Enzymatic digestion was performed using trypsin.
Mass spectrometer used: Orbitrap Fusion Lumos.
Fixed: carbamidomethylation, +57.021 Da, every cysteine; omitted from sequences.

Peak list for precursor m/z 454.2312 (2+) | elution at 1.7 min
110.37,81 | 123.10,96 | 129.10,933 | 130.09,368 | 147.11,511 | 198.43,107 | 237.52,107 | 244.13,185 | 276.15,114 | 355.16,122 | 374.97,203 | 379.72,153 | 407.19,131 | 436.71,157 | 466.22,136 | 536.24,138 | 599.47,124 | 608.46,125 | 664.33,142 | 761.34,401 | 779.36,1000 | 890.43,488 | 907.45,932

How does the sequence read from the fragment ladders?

For the precursor at m/z 454.2312 in charge state 2+, the neutral mass is 906.448 Da.

The y series goes from the C-terminus, and its starting value is water plus a proton (19.018):
y1 147.11: +128.09 = K
y2 276.15: +129.04 = E
y3 407.19: +131.04 = M
y4 536.24: +129.05 = E
y5 664.33: +128.09 = K
y6 779.36: +115.03 = D
Final y -> MH+: 128.10 = K

We read the b series from the N-terminus, starting from a proton (1.007):
b2 244.13: +243.12 = a gap that could be D + K, or R + S
b ion 761.34: +517.21 = an unread stretch
Taking water and the last b ion from MH+ leaves 128.10 = K

matched_peptide = KDKEMEK; calculated_mass = 906.448 Da.

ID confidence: 99%
Identified fragments: y1-H2O at 129.10; y1-NH3 at 130.09; y1 at 147.11; b2 at 244.13; y2 at 276.15; y3 at 407.19; y4 at 536.24; y5 at 664.33; b6 at 761.34; y6 at 779.36; parent at 907.45